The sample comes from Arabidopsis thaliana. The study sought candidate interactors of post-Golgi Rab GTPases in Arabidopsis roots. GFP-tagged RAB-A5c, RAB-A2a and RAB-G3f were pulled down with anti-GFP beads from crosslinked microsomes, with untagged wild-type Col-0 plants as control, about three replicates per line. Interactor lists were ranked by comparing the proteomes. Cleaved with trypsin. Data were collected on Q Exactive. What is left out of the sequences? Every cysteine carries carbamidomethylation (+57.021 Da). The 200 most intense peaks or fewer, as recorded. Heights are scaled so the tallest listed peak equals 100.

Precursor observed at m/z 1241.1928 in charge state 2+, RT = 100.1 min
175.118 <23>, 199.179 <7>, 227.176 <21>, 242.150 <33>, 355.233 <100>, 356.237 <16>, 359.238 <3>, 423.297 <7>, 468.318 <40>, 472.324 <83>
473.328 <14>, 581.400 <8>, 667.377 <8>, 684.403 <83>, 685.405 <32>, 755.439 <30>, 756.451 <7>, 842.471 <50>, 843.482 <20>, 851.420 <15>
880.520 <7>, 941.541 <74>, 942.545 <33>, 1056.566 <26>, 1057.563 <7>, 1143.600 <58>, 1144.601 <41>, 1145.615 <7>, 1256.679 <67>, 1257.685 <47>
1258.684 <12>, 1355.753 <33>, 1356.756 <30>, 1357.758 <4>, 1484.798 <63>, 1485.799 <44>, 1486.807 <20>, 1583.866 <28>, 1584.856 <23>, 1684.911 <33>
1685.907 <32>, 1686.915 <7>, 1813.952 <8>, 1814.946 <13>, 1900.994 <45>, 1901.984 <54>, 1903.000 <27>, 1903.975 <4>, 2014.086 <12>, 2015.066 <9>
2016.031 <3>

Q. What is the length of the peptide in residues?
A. The peptide has 23 residues.

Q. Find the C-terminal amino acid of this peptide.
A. Arginine [R].

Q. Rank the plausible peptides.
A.
  ILQLLSETVEVLSDVSAPDLALR (high)

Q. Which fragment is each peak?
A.
| m/z | ion |
|---|---|
| 175.118 | y1 |
| 199.179 | a2 |
| 227.176 | b2 |
| 242.150 | int(LQ) |
| 355.233 | b3 |
| 356.237 | b3 isotope |
| 359.238 | y3 |
| 468.318 | b4 |
| 472.324 | y4 |
| 473.328 | y4 isotope |
| 581.400 | b5 |
| 667.377 | y6-NH3 |
| 684.403 | y6 |
| 685.405 | y6 isotope |
| 755.439 | y7 |
| 842.471 | y8 |
| 843.482 | y8 isotope |
| 880.520 | b8-H2O |
| 941.541 | y9 |
| 942.545 | y9 isotope |
| 1056.566 | y10 |
| 1057.563 | y10 isotope |
| 1143.600 | y11 |
| 1144.601 | y11 isotope |
| 1256.679 | y12 |
| 1257.685 | y12 isotope |
| 1258.684 | y12 2nd isotope |
| 1355.753 | y13 |
| 1356.756 | y13 isotope |
| 1357.758 | y13 2nd isotope |
| 1484.798 | y14 |
| 1485.799 | y14 isotope |
| 1486.807 | y14 2nd isotope |
| 1583.866 | y15 |
| 1584.856 | y15 isotope |
| 1684.911 | y16 |
| 1685.907 | y16 isotope |
| 1686.915 | y16 2nd isotope |
| 1813.952 | y17 |
| 1814.946 | y17 isotope |
| 1900.994 | y18 |
| 1901.984 | y18 isotope |
| 1903.000 | y18 2nd isotope |
| 2014.086 | y19 |

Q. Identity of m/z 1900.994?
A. That peak, m/z 1900.994, is y18: the last 18 residues (SETVEVLSDVSAPDLALR), charge 1+.

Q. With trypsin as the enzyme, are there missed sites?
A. No.

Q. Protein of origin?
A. Vacuolar protein sorting-associated protein 35C (VPS35C, A8R7K9), residues 553 to 575 (not unique: other genes encoding it, 3).

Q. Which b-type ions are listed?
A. b2, b3, b4 and b5.